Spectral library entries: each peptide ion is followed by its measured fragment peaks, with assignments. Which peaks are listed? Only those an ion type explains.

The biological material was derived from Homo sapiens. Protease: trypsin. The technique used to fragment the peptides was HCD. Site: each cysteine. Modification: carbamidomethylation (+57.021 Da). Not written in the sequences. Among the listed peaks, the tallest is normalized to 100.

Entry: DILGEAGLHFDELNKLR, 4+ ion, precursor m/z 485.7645
102.055   17 Imm-E,
110.071   20 Imm-H,
120.081   47 Imm-F,
143.118   14 int. LG-CO,
159.076   10 int. GE-CO,
171.113   16 int. LG,
175.119   10 y1,
187.071   10 int. GE,
201.123   100 a2,
229.118   21 b2,
242.149   5 int. AGL,
288.203   4 y2,
530.340   6 y4,
533.614   8 y14 3+,
586.315   14 y9 2+,
671.368   11 y11 2+,
706.885   17 y12 2+,
771.408   8 y13 2+,
799.917   28 y14 2+,
887.490   5 y7,
1034.556   8 y8
Est. probability: 0.99

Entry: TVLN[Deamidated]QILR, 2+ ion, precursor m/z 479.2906
173.129   90 a2,
175.119   10 y1,
201.124   27 b2,
229.119   3 int. LN[Deamidated],
244.093   2 int. N[Deamidated]Q,
271.177   2 y2-NH3,
288.204   4 y2,
357.177   6 int. LN[Deamidated]Q,
401.286   4 y3,
512.322   3 y4-NH3,
529.347   26 y4,
627.346   2 y5-NH3,
644.373   30 y5,
757.457   100 y6,
856.527   2 y7
Est. probability: 0.98

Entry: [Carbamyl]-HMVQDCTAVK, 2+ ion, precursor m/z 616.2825
110.072   100 Imm-H,
129.102   58 y1-H2O,
130.086   20 y1-NH3,
147.113   88 y1,
153.077   59 a1,
181.072   90 b1,
246.182   21 y2,
312.112   52 b2,
411.184   13 b3,
578.298   56 y5,
607.765   78 p-NH3 2+,
693.321   15 y6,
804.358   19 y7-NH3,
821.380   92 y7,
920.452   74 y8,
1051.485   70 y9
Est. probability: 0.99

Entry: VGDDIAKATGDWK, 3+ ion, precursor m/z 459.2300
129.102   87 a2,
130.086   23 y1-NH3,
147.113   40 y1,
157.097   17 b2,
159.092   29 Imm-W,
173.056   9 int. GD,
185.127   8 int. IA,
200.140   13 int. AK,
201.123   24 int. DI-CO,
229.118   7 int. DI,
288.082   43 int. GDD,
315.181   8 y2-H2O,
316.166   18 y2-NH3,
333.192   100 y2,
401.166   13 int. GDDI,
438.731   10 y8 2+,
505.240   10 y4,
544.272   14 y10-NH3 2+,
552.788   14 y10 2+,
606.287   17 y5,
610.296   8 y11 2+,
629.803   8 y12-H2O 2+,
638.812   68 y12 2+,
677.325   44 y6,
805.423   24 y7,
876.457   33 y8
Est. probability: 0.99